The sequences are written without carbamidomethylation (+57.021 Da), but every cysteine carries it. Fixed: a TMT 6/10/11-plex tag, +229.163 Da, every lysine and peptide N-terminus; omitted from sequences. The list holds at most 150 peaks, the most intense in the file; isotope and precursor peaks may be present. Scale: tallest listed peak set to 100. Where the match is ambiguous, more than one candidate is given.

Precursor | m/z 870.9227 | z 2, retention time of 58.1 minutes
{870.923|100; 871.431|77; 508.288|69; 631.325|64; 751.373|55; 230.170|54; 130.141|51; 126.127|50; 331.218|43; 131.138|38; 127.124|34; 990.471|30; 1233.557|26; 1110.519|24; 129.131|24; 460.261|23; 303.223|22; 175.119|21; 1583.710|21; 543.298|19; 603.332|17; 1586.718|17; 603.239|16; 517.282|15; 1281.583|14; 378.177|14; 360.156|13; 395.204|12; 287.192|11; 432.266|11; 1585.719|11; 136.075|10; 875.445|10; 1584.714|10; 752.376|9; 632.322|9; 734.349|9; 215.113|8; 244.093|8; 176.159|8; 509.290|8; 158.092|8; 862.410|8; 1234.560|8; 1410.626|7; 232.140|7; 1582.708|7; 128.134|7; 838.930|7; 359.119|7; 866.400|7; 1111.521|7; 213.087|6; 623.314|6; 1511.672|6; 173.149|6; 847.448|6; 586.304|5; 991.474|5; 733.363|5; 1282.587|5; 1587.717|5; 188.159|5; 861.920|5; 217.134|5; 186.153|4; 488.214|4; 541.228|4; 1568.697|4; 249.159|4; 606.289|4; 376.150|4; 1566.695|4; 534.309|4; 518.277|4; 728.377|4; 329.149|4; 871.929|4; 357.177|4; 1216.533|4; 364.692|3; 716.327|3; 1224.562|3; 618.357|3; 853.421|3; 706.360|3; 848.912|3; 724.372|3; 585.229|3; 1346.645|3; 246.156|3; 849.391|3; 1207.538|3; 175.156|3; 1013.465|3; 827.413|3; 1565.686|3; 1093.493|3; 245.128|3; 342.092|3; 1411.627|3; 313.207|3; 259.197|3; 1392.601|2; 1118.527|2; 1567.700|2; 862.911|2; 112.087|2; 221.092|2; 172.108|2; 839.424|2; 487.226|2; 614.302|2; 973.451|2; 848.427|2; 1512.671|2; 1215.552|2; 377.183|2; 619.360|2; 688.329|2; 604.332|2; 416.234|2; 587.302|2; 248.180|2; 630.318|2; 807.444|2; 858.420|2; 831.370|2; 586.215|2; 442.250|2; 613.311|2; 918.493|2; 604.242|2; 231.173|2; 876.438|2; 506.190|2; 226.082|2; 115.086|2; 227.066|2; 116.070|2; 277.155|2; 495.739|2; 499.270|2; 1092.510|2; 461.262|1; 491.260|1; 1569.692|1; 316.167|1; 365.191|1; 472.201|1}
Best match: TEGNPFDQDIYGR
Chance of being right: 0.99
PTMs: only the fixed ones
Theoretical neutral mass: 1739.8318 Da
Precursor mass error: -0.5 ppm
Matched intensity: 81%
Bonds covered: 12 of 12
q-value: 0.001
Protein: Serpin H1 (Serpinh1, P19324)
Position in protein: 360-372
Protein's organism: Mus musculus
Measured neutral mass: 1739.831 Da
Specificity: one end was not made by the enzyme
Annotation: [(175.119, "y_1+"), (232.140, "y_2+"), (395.204, "y_3+"), (508.288, "y_4+"), (623.314, "y_5+"), (751.373, "y_6+"), (866.400, "y_7+"), (1013.465, "y_8+"), (1110.519, "y_9+"), (1224.562, "y_10+"), (1281.583, "y_11+"), (1410.626, "y_12+"), (331.218, "b_1+"), (460.261, "b_2+"), (517.282, "b_3+"), (631.325, "b_4+"), (728.377, "b_5+"), (875.445, "b_6+"), (990.471, "b_7+"), (1118.527, "b_8+"), (1233.557, "b_9+"), (1346.645, "b_10+"), (158.092, "y_1-NH3+"), (215.113, "y_2-NH3+"), (378.177, "y_3-NH3+"), (491.260, "y_4-NH3+"), (606.289, "y_5-NH3+"), (733.363, "y_6-H2O+"), (734.349, "y_6-NH3+"), (1092.510, "y_9-H2O+"), (1093.493, "y_9-NH3+"), (1207.538, "y_10-NH3+"), (442.250, "b_2-H2O+"), (499.270, "b_3-H2O+"), (613.311, "b_4-H2O+"), (614.302, "b_4-NH3+"), (858.420, "b_6-NH3+"), (973.451, "b_7-NH3+"), (1215.552, "b_9-H2O+"), (1216.533, "b_9-NH3+"), (303.223, "a_1+"), (432.266, "a_2+"), (603.332, "a_4+"), (847.448, "a_6+"), (861.920, "precursor-H2O++"), (862.410, "precursor-NH3++"), (870.923, "precursor++"), (217.134, "int(PF-CO)"), (221.092, "int(YG)"), (244.093, "int(DQ)"), (245.128, "int(PF)"), (249.159, "int(IY-CO)"), (277.155, "int(IY)"), (357.177, "int(QDI)"), (359.119, "int(DQD)"), (360.156, "int(PFD)"), (472.201, "int(DQDI)"), (488.214, "int(PFDQ)"), (506.190, "int(FDQD)"), (603.239, "int(PFDQD)"), (716.327, "int(PFDQDI)"), (112.087, "imm(R-NH3)"), (136.075, "imm(Y)"), (230.170, "tag ion"), (126.127, "reporter ion"), (127.124, "reporter ion"), (128.134, "reporter ion"), (129.131, "reporter ion"), (130.141, "reporter ion"), (131.138, "reporter ion"), (231.173, "tag ion iso1"), (461.262, "b_2+ iso1"), (509.290, "y_4+ iso1"), (604.242, "int(PFDQD) iso1"), (604.332, "a_4+ iso1"), (752.376, "y_6+ iso1"), (862.911, "precursor-NH3++ iso1"), (871.431, "precursor++ iso1"), (871.929, "precursor++ iso2"), (991.474, "b_7+ iso1"), (1111.521, "y_9+ iso1"), (1234.560, "b_9+ iso1"), (1282.587, "y_11+ iso1"), (1411.627, "y_12+ iso1")]

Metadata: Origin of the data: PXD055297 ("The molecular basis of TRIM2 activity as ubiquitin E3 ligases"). Species in the dataset: Homo sapiens and Mus musculus. The protein sample was treated with trypsin for digestion. Precursor fragmentation: HCD.